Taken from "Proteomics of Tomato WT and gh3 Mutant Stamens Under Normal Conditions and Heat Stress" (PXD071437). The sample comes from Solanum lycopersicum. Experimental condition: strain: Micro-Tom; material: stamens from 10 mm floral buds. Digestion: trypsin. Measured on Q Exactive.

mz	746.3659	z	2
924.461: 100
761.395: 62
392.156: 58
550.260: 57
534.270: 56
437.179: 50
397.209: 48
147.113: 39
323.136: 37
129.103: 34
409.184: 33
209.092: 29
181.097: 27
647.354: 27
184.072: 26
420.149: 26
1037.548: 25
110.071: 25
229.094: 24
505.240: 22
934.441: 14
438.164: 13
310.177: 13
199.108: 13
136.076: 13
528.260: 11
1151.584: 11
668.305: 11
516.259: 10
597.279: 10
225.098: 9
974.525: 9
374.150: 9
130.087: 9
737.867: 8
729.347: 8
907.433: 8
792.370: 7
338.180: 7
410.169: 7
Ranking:
1) EPNNLYNLHSYK: 99%
Formula: C67H98N18O21
Theoretical neutral mass: 1490.7154 Da
Precursor mass error: +1.2 ppm
Measured neutral mass: 1490.717 Da
Peaks accounted for: 110.071 = imm. H, 129.103 = y1-H2O, 130.087 = y1-NH3, 136.076 = imm. Y, 147.113 = y1, 199.108 = a2, 209.092 = b2-H2O, 225.098 = int HS, 229.094 = int NN, 310.177 = y2, 323.136 = b3-H2O, 397.209 = y3, 437.179 = b4-H2O, 438.164 = b4-NH3, 505.240 = int NNLY, 516.259 = y4-H2O, 528.260 = int YNLH, 534.270 = y4, 550.260 = b5-H2O, 647.354 = y5, 761.395 = y6, 907.433 = y7-NH3, 924.461 = y7, 1037.548 = y8, 1151.584 = y9